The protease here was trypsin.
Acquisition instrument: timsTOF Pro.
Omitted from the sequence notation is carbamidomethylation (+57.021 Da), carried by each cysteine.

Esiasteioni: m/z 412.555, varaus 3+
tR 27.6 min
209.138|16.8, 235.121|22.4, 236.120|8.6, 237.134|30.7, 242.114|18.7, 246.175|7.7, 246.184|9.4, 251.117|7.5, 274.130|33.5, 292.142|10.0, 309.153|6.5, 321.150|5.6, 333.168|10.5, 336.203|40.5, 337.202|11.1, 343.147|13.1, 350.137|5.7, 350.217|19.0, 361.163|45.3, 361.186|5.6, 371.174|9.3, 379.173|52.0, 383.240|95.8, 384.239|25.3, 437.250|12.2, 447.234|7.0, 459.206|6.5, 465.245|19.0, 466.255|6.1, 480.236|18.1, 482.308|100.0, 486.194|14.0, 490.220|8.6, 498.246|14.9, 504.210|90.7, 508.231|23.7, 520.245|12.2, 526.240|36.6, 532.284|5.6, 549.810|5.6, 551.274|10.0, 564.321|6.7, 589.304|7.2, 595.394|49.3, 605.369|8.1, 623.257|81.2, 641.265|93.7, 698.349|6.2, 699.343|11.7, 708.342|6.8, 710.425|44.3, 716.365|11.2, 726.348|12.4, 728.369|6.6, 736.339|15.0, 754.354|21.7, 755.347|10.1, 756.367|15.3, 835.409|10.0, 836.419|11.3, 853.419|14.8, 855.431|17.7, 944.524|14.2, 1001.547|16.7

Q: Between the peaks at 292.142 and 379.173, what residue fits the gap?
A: That is a gap of 87.031, so it matches serine (S) (residue mass 87.032).

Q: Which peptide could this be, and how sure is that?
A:
1. HPGSFDIVHVK, firm

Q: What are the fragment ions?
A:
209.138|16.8 ?, 235.121|22.4 b2, 236.120|8.6 ?, 237.134|30.7 int VH, 242.114|18.7 int PGS, 246.175|7.7 ?, 246.184|9.4 y2, 251.117|7.5 ?, 274.130|33.5 b3-H2O, 292.142|10.0 b3, 309.153|6.5 ?, 321.150|5.6 ?, 333.168|10.5 ?, 336.203|40.5 int VHV, 337.202|11.1 ?, 343.147|13.1 ?, 350.137|5.7 int SFD, 350.217|19.0 ?, 361.163|45.3 b4-H2O, 361.186|5.6 ?, 371.174|9.3 ?, 379.173|52.0 b4, 383.240|95.8 y3, 384.239|25.3 ?, 437.250|12.2 ?, 447.234|7.0 ?, 459.206|6.5 ?, 465.245|19.0 int DIVH, 466.255|6.1 ?, 480.236|18.1 ?, 482.308|100.0 y4, 486.194|14.0 ?, 490.220|8.6 ?, 498.246|14.9 a5, 504.210|90.7 int PGSFD, 508.231|23.7 b5-H2O, 520.245|12.2 ?, 526.240|36.6 b5, 532.284|5.6 ?, 549.810|5.6 y10²⁺, 551.274|10.0 ?, 564.321|6.7 ?, 589.304|7.2 ?, 595.394|49.3 y5, 605.369|8.1 ?, 623.257|81.2 b6-H2O, 641.265|93.7 b6, 698.349|6.2 ?, 699.343|11.7 ?, 708.342|6.8 ?, 710.425|44.3 y6, 716.365|11.2 ?, 726.348|12.4 ?, 728.369|6.6 ?, 736.339|15.0 b7-H2O, 754.354|21.7 b7, 755.347|10.1 ?, 756.367|15.3 ?, 835.409|10.0 b8-H2O, 836.419|11.3 ?, 853.419|14.8 b8, 855.431|17.7 ?, 944.524|14.2 y8, 1001.547|16.7 y9

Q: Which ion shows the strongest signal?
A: For m/z 482.308, the assignment is y4: the last 4 residues (VHVK), charge 1+.

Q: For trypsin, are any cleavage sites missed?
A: No.

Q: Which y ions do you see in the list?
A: y2, y3, y4, y5, y6, y8, y9 and y10.